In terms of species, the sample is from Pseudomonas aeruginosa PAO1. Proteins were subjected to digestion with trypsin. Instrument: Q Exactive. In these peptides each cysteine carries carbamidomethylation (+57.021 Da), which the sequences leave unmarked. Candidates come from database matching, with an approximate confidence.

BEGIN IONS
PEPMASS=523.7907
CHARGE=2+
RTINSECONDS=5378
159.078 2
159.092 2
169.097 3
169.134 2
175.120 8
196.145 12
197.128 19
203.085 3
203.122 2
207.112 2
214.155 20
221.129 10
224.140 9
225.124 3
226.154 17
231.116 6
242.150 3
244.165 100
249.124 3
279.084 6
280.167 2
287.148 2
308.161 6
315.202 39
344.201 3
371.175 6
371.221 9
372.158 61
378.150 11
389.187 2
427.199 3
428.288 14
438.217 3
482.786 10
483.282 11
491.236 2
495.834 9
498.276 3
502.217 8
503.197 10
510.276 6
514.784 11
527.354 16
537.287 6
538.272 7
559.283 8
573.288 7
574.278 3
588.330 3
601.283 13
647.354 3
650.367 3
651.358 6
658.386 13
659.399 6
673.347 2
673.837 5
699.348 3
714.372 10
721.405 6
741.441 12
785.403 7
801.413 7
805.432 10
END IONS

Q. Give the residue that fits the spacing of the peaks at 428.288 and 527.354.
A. For a gap of 99.066, the match is valine (V), with residue mass 99.068.

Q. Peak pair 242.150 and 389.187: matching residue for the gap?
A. Gap 147.037: methionine (M) with oxidation, residue mass 147.035.

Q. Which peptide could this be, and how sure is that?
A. QLM[Oxidation]MVIAPK (99%)

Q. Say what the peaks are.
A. 169.10 AP internal; 203.12 MV-CO internal; 214.16 a2; 224.14 b2-H2O; 225.12 b2-NH3; 226.15 y2-H2O; 231.12 MV internal; 242.15 b2; 244.17 y2; 279.08 M[Oxidation]M internal; 315.20 y3; 344.20 MVI internal; 371.18 b3-H2O; 372.16 b3-NH3; 378.15 M[Oxidation]MV internal; 389.19 b3; 428.29 y4; 491.24 LM[Oxidation]MV internal; 502.22 b4-H2O; 503.20 b4-NH3; 514.78 prec-H2O^2; 527.35 y5; 601.28 b5-H2O; 714.37 b6-H2O; 785.40 b7-H2O; 805.43 y7

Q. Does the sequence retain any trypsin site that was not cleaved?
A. The peptide contains none.